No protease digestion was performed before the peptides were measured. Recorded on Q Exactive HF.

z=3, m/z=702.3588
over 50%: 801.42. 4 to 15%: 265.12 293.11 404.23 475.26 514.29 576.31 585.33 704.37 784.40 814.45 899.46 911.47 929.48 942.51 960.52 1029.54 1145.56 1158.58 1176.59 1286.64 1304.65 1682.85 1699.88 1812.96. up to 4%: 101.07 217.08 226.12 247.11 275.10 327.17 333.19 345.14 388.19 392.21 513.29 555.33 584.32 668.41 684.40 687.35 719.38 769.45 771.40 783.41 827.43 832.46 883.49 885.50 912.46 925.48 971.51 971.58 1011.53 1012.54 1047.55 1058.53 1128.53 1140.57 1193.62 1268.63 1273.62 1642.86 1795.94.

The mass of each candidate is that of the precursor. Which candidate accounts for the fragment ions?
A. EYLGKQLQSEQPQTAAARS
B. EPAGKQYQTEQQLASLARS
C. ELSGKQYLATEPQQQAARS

A, that is, EYLGKQLQSEQPQTAAARS. Looking at matched b and y ions, we get 20 for A, 1 for B and 2 for C.

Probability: 99%
Explained peaks:
y3 +ARS 333.19
y4 +A 404.23
y5 +A 475.26
y6 +T 576.31
y7 +Q 704.37
y8 +P 801.42
y9 +Q 929.48
y10 +E 1058.53
y11 +S 1145.56
y12 +Q 1273.62
y15 +KQL 1642.86
y16 +G 1699.88
y17 +L 1812.96
b2 +EY 293.11
b6 719.38
b7 +L 832.46
b8 +Q 960.52
b9 +S 1047.55
b10 +E 1176.59
b11 +Q 1304.65
y7-NH3 687.35
y8-H2O 783.41
y8-NH3 784.40
y8-H2O++ 392.21
y9-H2O 911.47
y9-NH3 912.46
y11-NH3 1128.53
y16-NH3 1682.85
y17-NH3 1795.94
b2-H2O 275.10
b3-H2O 388.19
b7-H2O 814.45
b8-H2O 942.51
b9-H2O 1029.54
b10-H2O 1158.58
b11-H2O 1286.64
a2 265.12
int. SE 217.08
int. QP 226.12
int. PQT 327.17
int. QSE 345.14
Q immonium 101.07